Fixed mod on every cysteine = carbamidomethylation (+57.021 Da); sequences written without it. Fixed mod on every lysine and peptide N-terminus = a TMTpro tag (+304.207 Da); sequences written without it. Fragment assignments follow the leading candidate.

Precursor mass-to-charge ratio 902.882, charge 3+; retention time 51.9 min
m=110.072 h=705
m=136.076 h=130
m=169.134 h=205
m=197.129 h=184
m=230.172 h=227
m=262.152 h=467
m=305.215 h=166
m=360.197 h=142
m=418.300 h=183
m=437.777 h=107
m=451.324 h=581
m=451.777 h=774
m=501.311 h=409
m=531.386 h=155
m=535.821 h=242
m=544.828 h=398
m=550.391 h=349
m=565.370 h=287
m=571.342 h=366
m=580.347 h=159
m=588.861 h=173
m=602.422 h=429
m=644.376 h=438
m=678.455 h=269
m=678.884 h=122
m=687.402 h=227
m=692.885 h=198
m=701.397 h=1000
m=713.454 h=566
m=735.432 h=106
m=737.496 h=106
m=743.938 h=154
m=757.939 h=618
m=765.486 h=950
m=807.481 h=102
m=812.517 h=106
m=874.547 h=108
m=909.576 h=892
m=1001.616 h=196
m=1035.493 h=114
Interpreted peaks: {"y1 +K": 451.324, "y2 +V": 550.391, "y3 +Y": 713.454, "y4 +V": 812.517, "y5 +P": 909.576, "b1 +L": 418.300, "b2 +L": 531.386, "b3 +A": 602.422, "b4 +Y": 765.486, "b5²⁺ +H": 451.777, "b6 +V": 1001.616, "b6²⁺": 501.311, "b7²⁺ +S": 544.828, "b8²⁺ +A": 580.347, "b9²⁺ +Q": 644.376, "b10²⁺ +N": 701.397, "b11²⁺ +L": 757.939, "b12²⁺ +V": 807.481, "b7-H2O²⁺": 535.821, "b8-H2O²⁺": 571.342, "b10-NH3²⁺": 692.885, "a4": 737.496, "int PV-CO": 169.134, "int PV": 197.129, "Imm-H": 110.072, "Imm-Y": 136.076, "tag ion": 305.215}
Interpretation: LLAYHVSAQNLVAIPVYVK
Estimated confidence: 0.99
Formula: C116[13C]14H210N26[15N]4O31 | Bonds covered: 17 of 18 | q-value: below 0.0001 | Source protein: AP-3 complex subunit mu-2 (Ap3m2, Q8R2R9) | Protein's organism: Mus musculus | Measured neutral mass: 2705.624 Da

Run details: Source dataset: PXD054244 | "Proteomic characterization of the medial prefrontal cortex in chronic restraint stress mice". Sample: Mus musculus. Conditions of this sample: material: medial prefrontal cortex. Digestion enzyme: trypsin. Run on Orbitrap Fusion Lumos.